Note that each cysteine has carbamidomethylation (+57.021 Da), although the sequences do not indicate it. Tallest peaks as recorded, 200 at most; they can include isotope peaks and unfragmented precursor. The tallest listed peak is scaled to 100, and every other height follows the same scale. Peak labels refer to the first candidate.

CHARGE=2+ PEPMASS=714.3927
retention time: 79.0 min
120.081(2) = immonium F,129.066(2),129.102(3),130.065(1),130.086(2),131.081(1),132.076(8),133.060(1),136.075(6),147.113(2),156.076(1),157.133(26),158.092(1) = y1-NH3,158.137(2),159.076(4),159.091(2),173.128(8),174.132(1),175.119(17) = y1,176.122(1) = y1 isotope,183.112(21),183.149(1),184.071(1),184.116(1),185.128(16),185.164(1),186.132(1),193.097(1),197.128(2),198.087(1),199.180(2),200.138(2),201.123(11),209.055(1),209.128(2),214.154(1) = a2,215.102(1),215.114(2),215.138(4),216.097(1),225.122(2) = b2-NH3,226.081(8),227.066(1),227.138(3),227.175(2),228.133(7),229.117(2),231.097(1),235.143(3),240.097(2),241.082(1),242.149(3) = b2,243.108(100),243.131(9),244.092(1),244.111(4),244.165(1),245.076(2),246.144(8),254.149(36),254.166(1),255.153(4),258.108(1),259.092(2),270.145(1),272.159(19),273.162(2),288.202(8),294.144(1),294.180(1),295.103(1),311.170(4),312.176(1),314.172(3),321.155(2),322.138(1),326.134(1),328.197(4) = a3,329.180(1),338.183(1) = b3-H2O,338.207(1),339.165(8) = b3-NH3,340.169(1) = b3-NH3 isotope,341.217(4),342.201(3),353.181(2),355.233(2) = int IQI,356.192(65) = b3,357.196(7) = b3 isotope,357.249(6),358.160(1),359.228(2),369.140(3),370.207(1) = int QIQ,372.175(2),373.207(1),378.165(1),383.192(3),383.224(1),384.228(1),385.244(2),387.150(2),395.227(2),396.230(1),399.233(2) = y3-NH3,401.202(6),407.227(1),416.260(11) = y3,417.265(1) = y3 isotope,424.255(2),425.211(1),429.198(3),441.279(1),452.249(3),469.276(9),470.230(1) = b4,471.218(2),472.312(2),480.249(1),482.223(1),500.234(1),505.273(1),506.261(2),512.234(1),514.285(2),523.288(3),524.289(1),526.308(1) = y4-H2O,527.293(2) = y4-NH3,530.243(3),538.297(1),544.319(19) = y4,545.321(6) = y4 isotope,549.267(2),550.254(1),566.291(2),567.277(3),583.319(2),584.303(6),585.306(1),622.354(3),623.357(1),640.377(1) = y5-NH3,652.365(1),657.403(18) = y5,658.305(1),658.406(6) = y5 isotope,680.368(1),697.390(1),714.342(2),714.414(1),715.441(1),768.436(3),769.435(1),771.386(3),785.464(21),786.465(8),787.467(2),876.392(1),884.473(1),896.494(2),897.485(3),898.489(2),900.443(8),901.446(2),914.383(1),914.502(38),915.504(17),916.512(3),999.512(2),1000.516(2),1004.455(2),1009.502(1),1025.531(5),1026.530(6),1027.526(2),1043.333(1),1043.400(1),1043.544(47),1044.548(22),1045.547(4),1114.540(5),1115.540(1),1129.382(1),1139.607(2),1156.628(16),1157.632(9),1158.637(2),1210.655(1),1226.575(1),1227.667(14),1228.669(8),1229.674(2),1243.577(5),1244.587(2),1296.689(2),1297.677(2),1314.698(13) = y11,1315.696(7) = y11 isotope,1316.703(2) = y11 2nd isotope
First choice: IQNNPFGIQIQR 0.98
Formula: C63H102N20O18
Calculated monoisotopic mass: 1426.7681 Da
Mass error: +1.9 ppm
Backbone bonds with an ion: 8 of 11
Protein's organism: Homo sapiens
Order not shown by the fragments: P5-G7, I10-Q11
Further peaks fit a co-eluting peptide: ALEDVDYVQTFK (2+, m/z 714.35): y1 147.11, b2 185.13, y2 294.18, b3 314.17, y3 395.23, b4 429.20, y4 523.29, y5 622.35, y7 900.44, y8 999.51, y9 1114.54, y10 1243.58

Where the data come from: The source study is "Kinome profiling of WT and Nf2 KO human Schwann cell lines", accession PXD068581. Species sampled: Homo sapiens. Digestion of the proteins employed trypsin. Setup: Q Exactive HF, HCD.